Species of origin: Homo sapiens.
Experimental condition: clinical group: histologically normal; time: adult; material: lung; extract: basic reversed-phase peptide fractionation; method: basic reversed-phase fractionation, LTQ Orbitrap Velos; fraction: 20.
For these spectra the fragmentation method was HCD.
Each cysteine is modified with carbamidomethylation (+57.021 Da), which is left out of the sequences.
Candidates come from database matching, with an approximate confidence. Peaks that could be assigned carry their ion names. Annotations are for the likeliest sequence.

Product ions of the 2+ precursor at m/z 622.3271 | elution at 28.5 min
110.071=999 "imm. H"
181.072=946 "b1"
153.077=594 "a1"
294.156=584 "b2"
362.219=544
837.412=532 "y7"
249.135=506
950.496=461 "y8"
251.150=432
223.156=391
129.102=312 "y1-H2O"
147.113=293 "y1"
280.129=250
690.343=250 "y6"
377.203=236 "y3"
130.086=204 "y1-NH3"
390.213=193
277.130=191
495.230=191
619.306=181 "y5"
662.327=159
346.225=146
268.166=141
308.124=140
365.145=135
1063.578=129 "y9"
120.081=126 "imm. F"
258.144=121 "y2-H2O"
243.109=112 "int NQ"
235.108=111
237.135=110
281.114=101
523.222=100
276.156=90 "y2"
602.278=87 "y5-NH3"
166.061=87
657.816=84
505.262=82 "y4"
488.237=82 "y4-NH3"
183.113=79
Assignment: (carb)-HLLFANQTEK
Probability: 99%
Mods: carbamylation on the N-terminus
Bond coverage: 9 of 9
Protein match: NADH-cytochrome b5 reductase 3 (CYB5R3, P00387)
Protein's organism: Homo sapiens
Order not fixed by the main ion series: none